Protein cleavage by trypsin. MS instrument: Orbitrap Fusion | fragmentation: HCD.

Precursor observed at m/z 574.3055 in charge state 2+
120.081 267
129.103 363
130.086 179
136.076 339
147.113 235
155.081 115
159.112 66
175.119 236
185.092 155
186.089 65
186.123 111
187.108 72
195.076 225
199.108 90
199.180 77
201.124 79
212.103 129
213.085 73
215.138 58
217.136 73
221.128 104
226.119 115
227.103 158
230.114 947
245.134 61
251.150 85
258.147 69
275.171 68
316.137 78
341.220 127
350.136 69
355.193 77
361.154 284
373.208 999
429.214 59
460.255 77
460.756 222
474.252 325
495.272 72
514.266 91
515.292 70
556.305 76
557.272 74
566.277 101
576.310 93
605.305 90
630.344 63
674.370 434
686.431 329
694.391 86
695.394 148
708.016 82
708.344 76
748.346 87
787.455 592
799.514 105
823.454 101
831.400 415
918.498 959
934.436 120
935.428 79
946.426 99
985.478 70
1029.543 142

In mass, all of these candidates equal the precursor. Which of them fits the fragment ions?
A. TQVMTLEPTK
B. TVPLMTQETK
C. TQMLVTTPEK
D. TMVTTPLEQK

C: TQMLVTTPEK.

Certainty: high
Peak annotations:
y1-H2O 129.103
y1-NH3 130.086
y1 147.113
int(TP) 199.108
int(VT) 201.124
b2-H2O 212.103
b2-NH3 213.085
int(ML-CO) 217.136
int(PE) 227.103
b2 230.114
int(ML) 245.134
y2-H2O 258.147
y3-H2O 355.193
b3 361.154
y3 373.208
y4 474.252
y6 674.370
y7 787.455
y8 918.498